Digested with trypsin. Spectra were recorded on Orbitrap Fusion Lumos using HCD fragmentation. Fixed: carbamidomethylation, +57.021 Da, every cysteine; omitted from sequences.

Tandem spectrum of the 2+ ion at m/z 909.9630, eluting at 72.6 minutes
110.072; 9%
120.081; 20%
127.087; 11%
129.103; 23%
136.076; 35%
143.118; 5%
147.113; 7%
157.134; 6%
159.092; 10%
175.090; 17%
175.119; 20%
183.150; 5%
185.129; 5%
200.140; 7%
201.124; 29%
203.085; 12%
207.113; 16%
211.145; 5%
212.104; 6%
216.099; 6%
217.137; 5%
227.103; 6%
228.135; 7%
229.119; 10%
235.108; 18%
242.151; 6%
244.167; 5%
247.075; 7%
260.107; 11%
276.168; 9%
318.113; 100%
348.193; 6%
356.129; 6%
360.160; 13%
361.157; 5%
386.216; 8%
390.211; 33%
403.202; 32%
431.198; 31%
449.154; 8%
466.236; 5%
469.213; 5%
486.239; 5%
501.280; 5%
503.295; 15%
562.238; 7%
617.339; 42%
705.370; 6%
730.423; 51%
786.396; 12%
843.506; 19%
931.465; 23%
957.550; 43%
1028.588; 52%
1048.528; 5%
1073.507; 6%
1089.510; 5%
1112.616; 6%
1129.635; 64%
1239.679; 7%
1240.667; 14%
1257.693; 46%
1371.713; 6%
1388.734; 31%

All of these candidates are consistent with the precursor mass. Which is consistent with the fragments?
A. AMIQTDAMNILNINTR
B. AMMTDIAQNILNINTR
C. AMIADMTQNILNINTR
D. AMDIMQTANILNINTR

The answer is D. Matched b and y ion counts: 10 for A, 10 for B, 10 for C and 17 for D.

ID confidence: high
Annotation: 175.090 = a2; 175.119 = y1; 200.140 = internal-NI-CO; 201.124 = internal-DI-CO; 203.085 = b2; 216.099 = internal-NT; 228.135 = internal-NI; 229.119 = internal-DI; 247.075 = internal-MD; 260.107 = internal-MQ; 276.168 = y2; 318.113 = b3; 360.160 = internal-MDI; 361.157 = internal-MQT; 390.211 = y3; 403.202 = a4; 431.198 = b4; 503.295 = y4; 562.238 = b5; 617.339 = y5; 730.423 = y6; 843.506 = y7; 957.550 = y8; 1028.588 = y9; 1089.510 = b10; 1112.616 = y10-NH3; 1129.635 = y10; 1239.679 = y11-H2O; 1240.667 = y11-NH3; 1257.693 = y11; 1371.713 = y12-NH3; 1388.734 = y12